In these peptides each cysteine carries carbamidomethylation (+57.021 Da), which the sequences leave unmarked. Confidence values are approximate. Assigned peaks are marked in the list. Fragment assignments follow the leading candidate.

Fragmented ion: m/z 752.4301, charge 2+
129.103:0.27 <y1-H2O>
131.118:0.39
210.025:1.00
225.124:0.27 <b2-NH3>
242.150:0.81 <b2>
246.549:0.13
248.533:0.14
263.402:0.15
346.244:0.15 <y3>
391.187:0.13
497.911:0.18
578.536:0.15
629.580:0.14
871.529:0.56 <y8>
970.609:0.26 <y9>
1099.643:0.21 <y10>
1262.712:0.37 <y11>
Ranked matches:
  LQYEVGQLQVAKK, 0.90
Mods: none; Theoretical neutral mass: 1502.8457 Da; Error: -0.0 ppm; Matched intensity: 55%; Precursor neutral mass: 1502.846 Da; Residues whose order the peaks leave open: L1-Q2, G6-V10, A11-K13

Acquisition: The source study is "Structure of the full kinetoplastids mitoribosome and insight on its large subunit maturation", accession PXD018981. The study's record names Leishmania tarentolae and Trypanosoma cruzi cruzi. The peptides result from digestion with trypsin. The data come from Q Exactive.